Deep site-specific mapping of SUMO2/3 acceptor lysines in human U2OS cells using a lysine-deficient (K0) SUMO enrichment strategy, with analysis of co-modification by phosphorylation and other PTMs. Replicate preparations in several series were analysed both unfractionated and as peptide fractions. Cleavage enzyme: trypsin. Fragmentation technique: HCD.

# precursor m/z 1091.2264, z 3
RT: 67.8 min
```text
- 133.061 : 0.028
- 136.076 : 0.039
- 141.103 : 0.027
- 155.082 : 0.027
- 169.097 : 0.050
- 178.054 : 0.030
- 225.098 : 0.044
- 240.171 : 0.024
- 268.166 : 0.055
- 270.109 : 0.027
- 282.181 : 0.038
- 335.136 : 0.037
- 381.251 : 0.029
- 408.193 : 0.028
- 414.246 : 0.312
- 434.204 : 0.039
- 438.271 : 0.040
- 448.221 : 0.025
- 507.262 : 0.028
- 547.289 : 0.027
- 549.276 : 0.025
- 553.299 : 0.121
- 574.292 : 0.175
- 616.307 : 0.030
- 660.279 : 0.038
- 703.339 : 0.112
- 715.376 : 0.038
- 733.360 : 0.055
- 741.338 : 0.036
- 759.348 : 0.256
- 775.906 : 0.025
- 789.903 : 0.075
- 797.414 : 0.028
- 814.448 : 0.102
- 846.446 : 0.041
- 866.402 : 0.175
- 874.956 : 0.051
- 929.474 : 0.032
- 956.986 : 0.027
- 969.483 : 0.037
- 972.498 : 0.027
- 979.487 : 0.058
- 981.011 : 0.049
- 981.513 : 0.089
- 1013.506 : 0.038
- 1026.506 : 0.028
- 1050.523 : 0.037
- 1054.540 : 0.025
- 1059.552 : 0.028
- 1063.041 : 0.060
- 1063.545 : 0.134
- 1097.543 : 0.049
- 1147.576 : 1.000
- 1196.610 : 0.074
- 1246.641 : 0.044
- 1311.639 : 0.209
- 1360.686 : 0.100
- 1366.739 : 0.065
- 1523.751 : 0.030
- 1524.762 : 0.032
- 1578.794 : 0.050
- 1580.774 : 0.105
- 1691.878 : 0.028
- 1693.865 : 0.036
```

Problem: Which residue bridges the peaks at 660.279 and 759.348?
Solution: Gap 99.069: valine (V), residue mass 99.068.

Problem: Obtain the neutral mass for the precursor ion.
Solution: Taking the proton mass 1.00728 off the m/z and then multiplying by 3 gives 3270.657 Da.

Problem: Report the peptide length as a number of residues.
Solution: It has 31 residues.

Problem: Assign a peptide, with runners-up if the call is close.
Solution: N(deam)HPFYVPLGAVDPGLLGYNVPALYSSDPAAR (almost certain, 99%)

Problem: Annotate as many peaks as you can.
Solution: 136.08 = imm Y | 141.10 = internal PA-CO | 155.08 = internal PG | 169.10 = internal PA | 225.10 = a2 | 268.17 = internal PLG | 270.11 = internal DPG | 282.18 = internal PAL | 335.14 = internal GYN | 381.25 = internal PGLL | 408.19 = internal PFY | 414.25 = y4 | 434.20 = internal GYNV | 438.27 = internal PLGAV | 448.22 = internal LGYN | 507.26 = internal PFYV | 549.28 = b10^2 | 553.30 = internal PLGAVD | 574.29 = y11^2 | 616.31 = y6 | 660.28 = b5 | 703.34 = y7 | 733.36 = b14^2 | 741.34 = b6-H2O | 759.35 = b6 | 789.90 = b15^2 | 846.45 = b16^2 | 866.40 = y8 | 874.96 = b17^2 | 969.48 = b8 | 972.50 = y19-NH3^2 | 979.49 = y9 | 981.01 = y19^2 | 981.51 = y19^2 13C | 1013.51 = b19^2 | 1026.51 = b9 | 1050.52 = y10 | 1063.04 = b20^2 | 1063.55 = b20^2 13C | 1097.54 = b10 | 1147.58 = y11 | 1196.61 = b11 | 1246.64 = y12 | 1311.64 = b12 | 1360.69 = y13 | 1523.75 = y14 | 1524.76 = y14 13C | 1578.79 = b15 | 1580.77 = y15 | 1691.88 = b16 | 1693.87 = y16

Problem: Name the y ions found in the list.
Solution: y4, y6, y7, y8, y9, y10, y11, y12, y13, y14, y15, y16 and y19.